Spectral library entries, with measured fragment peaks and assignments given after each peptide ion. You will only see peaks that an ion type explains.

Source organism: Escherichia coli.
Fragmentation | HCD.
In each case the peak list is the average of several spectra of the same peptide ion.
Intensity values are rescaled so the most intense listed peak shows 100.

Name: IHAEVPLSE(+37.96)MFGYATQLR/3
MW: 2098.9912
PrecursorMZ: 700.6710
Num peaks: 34
101.071 7 imm(Q)
110.071 100 imm(H)
112.087 6 imm(R-NH3)
120.081 14 imm(F)
136.076 11 imm(Y)
157.110 5 y1-H2O
158.093 7 y1-NH3
175.119 34 y1
223.156 28 a2
251.151 61 b2
288.206 7 y2
320.138 9 int HAE-H2O
322.189 14 b3
338.146 11 int HAE
416.263 5 y3
451.235 5 b4
507.733 20 b9++
517.311 7 y4
588.343 13 y5
618.271 5 y10-H2O++
618.771 5 y10-NH3++
619.274 6 y10-NH3++ isotope
662.981 7 y17+++
675.313 8 b12++
766.842 5 y13-H2O++
775.860 6 y13++
808.430 14 y7
825.391 4 y14++
916.432 5 y16-H2O++
916.932 8 y16-NH3++
925.424 11 y16++
925.939 8 y16++ isotope
955.509 10 y8
1086.550 7 y9
Confidence in the match: high

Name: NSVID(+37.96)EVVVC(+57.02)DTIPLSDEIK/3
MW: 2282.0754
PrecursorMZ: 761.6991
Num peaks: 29
102.055 25 imm(E)
129.102 55 y1-H2O
130.086 61 y1-NH3
133.043 7 imm(C(cam))
147.113 99 y1
174.088 73 a2
184.072 38 b2-H2O
202.083 100 b2
242.186 8 y2-H2O
260.197 45 y2
273.156 9 a3
283.141 50 b3-H2O
284.125 14 b3-NH3
298.177 16 int PLS
301.151 57 b3
328.187 11 int EVV
332.109 18 int SDE
358.161 32 int DEI
371.230 18 y3-H2O
389.240 12 y3
397.210 10 b4-NH3
413.203 31 int PLSD
504.265 12 y4
542.244 42 int PLSDE
591.302 26 y5
704.387 11 y6
795.327 14 b7
801.436 84 y7
935.425 13 y16++
Confidence in the match: high